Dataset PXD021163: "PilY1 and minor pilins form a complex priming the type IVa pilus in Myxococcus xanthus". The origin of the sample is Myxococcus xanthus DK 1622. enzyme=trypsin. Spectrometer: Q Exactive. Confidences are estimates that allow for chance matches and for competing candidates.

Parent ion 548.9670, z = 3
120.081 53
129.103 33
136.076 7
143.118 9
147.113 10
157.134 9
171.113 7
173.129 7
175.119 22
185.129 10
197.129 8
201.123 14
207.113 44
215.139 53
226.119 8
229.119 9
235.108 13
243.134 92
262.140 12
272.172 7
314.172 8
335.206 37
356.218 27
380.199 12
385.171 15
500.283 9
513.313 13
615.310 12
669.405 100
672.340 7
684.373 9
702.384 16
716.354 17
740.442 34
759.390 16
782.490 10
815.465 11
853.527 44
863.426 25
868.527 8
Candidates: {"KPVEFTIAPTDAIN(+0.98)K": "85%"}
Molecular formula: C75H121N17O24; Cleavages seen: 5 of 14; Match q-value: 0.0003; Protein match: acetyl-CoA C-acetyltransferase (MXAN_3791, Q1D5V0); Protein positions: 286-300; Organism: Myxococcus xanthus; Stretches of unproven order: K1-T6, P9-I13
Ions assigned: 120.081: imm. F | 129.103: y1-H2O | 147.113: y1 | 262.140: y2 | 380.199: y7^2 | 684.373: b6-H2O | 702.384: b6 | 759.390: y7 | 815.465: b7